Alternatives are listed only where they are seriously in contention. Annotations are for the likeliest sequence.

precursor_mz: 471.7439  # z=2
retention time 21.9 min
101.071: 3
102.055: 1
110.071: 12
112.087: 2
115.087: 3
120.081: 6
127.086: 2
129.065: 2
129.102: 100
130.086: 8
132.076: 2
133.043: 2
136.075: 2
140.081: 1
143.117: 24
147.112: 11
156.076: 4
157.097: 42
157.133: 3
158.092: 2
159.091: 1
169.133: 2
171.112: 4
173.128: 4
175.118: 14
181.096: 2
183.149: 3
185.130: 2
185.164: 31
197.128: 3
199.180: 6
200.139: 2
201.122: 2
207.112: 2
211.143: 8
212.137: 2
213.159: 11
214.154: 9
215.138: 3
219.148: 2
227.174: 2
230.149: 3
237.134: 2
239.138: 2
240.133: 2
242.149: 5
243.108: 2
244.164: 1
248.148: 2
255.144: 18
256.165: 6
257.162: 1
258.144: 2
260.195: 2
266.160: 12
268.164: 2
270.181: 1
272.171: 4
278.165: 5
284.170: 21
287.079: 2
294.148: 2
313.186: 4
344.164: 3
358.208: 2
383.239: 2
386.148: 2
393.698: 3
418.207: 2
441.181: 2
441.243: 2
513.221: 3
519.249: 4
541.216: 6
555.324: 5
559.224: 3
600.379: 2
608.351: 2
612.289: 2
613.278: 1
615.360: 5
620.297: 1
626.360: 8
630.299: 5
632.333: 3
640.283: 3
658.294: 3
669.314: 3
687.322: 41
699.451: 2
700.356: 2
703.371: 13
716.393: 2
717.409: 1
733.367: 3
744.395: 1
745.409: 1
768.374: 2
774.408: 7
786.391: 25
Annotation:
147.112	y1 +K
284.170	y2 +H
383.239	y3 +V
630.299	y5 +C(cam)S
687.322	y6 +G
344.164	y6++
786.391	y7 +V
393.698	y7++
157.097	b1 +(carb)-I
256.165	b2 +V
313.186	b3 +G
130.086	y1-NH3
266.160	y2-H2O
612.289	y5-H2O
613.278	y5-NH3
669.314	y6-H2O
768.374	y7-H2O
129.102	a1
237.134	internal VH
110.071	imm H
133.043	imm C(cam)
Candidate: (carb)-IVGC(cam)SVHK
How sure: very high
Modifications: carbamylation on the N-terminus and carbamidomethylation on C4
Elemental formula: C39H67N13O12S
Calculated mass: 941.4753 Da
Matched intensity: 49%
Bonds covered: 6 of 7
Order not fixed by the main ion series: C4-S5

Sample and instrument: The analysed material came from Homo sapiens. Experimental condition: run type: fraction series; strain: HCCLM3; material: cells; health: hepatocellular carcinoma; method: Q Exactive, data-dependent LC-MS/MS. Method used for fragmentation: HCD.